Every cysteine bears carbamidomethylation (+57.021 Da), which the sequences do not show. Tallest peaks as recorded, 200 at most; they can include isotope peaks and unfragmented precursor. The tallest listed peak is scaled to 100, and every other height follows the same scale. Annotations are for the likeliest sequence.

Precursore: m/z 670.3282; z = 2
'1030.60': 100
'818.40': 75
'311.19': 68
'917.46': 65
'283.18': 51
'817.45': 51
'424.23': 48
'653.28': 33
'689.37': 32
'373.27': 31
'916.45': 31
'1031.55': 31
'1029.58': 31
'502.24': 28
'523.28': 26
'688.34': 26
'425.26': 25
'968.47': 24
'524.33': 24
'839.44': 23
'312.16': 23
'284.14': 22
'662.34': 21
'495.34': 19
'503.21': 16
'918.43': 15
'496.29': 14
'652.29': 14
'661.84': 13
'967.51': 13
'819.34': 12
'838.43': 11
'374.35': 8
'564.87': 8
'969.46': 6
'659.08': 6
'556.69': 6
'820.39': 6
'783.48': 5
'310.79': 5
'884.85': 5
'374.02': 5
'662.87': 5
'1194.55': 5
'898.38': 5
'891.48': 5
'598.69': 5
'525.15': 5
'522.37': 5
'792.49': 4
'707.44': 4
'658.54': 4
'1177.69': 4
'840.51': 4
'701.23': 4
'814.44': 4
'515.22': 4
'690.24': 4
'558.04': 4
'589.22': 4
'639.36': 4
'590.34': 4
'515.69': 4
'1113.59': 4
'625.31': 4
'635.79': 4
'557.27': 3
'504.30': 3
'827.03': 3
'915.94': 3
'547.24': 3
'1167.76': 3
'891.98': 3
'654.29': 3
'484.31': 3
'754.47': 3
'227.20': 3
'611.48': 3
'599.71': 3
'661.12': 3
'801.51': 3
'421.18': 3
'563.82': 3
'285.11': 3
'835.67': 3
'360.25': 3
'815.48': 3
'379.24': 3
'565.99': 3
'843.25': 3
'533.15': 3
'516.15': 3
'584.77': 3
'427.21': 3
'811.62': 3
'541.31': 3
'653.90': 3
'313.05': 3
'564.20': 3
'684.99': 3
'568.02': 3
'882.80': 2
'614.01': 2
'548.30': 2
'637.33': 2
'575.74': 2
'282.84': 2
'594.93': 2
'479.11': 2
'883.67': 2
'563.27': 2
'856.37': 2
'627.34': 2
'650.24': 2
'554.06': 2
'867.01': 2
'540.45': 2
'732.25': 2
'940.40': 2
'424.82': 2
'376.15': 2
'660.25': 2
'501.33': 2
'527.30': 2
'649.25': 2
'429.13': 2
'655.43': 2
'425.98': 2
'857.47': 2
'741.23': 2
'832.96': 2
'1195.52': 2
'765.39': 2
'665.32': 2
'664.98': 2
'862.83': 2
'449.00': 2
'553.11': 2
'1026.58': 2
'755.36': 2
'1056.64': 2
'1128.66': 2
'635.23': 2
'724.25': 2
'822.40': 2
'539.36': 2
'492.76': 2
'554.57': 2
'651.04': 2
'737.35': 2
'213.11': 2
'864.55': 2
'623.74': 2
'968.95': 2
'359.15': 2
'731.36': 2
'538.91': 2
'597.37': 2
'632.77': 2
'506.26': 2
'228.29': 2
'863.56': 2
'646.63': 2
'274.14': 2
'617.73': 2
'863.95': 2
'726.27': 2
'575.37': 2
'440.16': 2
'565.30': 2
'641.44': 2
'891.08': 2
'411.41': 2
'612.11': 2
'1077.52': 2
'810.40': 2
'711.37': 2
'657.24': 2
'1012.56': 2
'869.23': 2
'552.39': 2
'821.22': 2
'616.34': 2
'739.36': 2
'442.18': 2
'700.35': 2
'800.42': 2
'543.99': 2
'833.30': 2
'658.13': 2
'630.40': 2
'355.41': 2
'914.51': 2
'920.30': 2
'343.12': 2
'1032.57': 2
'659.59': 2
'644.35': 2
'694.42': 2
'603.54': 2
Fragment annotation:
311.19,b2
283.18,a2
817.45,y6
424.23,b3
373.27,y3
916.45,y7
1029.58,y8
502.24,y4
523.28,b4
688.34,y5
495.34,a4
652.29,b5
967.51,b7
838.43,b6
Suggested sequence: YFLVEWEPEK
Posterior probability: 0.99
Modifications: none
Formula: C66H90N12O18
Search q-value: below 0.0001
Protein's organism: Prymnesium parvum
Precursor neutral mass: 1338.642 Da

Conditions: Sample origin: Prymnesium parvum. Sample details: strain: 12B1; material: lyophilized cell pellet; extract: tryptic peptides (urea/SDS lysate). Protein cleavage by trypsin. MS2 spectra: CID, acquired on Orbitrap Fusion. Fragments were measured at unit resolution, so match them within 0.5 m/z.